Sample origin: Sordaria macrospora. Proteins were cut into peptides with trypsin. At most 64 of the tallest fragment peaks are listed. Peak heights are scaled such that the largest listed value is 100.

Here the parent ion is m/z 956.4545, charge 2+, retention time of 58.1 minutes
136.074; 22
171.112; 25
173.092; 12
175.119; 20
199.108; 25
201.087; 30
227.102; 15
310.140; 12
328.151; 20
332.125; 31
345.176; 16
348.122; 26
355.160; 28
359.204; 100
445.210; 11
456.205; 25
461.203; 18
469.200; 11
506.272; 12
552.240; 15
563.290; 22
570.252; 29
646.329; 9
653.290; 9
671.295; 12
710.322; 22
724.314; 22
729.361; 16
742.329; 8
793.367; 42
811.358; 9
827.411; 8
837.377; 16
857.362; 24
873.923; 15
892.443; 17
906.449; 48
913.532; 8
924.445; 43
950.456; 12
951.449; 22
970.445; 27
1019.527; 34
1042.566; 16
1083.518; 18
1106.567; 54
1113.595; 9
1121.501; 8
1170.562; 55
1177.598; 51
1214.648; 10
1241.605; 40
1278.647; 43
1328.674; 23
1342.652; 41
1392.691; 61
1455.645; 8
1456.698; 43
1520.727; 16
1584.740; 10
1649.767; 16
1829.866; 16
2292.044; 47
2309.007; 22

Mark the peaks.
- 359.204: y3
- 1392.691: y13-CH4SO
- 1170.562: y10
- 1106.567: y10-CH4SO
- 1177.598: y11-CH4SO
- 906.449: y8-CH4SO
- 1456.698: y13
- 1278.647: y12-CH4SO
- 924.445: b9-H2O
- 793.367: y7-CH4SO
- 1342.652: y12
- 1241.605: y11
- 1019.527: y9-CH4SO
- 570.252: b5
- 355.160: internal PEQ
- 970.445: y8
- 199.108: b2
- 171.112: a2
- 456.205: b4
- 857.362: y7
- 563.290: y5
- 710.322: y6
- 724.314: b7-H2O
- 328.151: b3
- 175.119: y1
- 1083.518: y9
- 552.240: b5-H2O
- 227.102: internal PE
- 671.295: b6
- 173.092: internal TA
- 506.272: y4
- 310.140: b3-H2O
- 469.200: internal PEQN
- 1584.740: y14
- 811.358: b8-H2O
- 646.329: y6-CH4SO
- 653.290: b6-H2O
- 742.329: b7

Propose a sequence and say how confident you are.
TPEQNTASLLM(+15.99)M(+15.99)GFPSR
Match confidence: very strong

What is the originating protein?
General transcription and DNA repair factor IIH (SMACR_02512, A0A8S8ZRU7), residues 266 to 282.

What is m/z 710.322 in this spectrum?
The annotation at m/z 710.322 is y6, which stands for the last 6 residues (MGFPSR), charge 1+.

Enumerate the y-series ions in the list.
y1, y3, y4, y5, y6, y7, y8, y9, y10, y11, y12, y13 and y14.